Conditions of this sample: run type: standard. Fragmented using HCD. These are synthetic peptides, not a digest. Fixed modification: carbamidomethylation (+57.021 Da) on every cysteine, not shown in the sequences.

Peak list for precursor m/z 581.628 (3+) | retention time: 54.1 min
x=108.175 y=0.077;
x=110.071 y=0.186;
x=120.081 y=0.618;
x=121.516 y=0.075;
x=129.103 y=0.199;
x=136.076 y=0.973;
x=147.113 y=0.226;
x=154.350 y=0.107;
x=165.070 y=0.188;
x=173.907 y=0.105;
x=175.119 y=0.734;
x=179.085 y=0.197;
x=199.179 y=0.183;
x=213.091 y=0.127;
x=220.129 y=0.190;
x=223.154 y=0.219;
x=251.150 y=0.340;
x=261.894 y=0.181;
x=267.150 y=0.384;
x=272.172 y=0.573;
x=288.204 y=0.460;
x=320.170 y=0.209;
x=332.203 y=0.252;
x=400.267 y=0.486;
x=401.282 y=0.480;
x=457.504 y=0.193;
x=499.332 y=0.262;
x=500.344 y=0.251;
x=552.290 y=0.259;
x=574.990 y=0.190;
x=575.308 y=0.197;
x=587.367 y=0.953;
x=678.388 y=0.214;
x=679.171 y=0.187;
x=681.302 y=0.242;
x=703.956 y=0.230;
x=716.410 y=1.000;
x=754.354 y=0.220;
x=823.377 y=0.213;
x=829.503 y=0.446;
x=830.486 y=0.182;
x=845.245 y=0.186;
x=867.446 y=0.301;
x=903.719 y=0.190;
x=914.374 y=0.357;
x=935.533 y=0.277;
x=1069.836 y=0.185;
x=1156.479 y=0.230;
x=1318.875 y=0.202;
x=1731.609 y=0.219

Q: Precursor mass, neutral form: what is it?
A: Taking the proton mass 1.00728 off the m/z and then multiplying by 3 gives 1741.862 Da.

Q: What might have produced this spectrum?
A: HLPGFSDCLEWILR (confidence 99%)

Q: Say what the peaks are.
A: 110.071 H immonium, 120.081 F immonium, 175.119 y1, 223.154 a2, 251.150 b2, 288.204 y2, 320.170 b6^2, 552.290 b5, 587.367 y4, 716.410 y5, 754.354 b7, 829.503 y6, 914.374 b8

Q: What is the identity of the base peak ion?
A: m/z 716.410 corresponds to y5, i.e. the last 5 residues (EWILR), charge 1+.

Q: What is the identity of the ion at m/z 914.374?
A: The ion at m/z 914.374 is b8, corresponding to the first 8 residues (HLPGFSDC), charge 1+.

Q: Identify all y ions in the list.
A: y1, y2, y4, y5 and y6.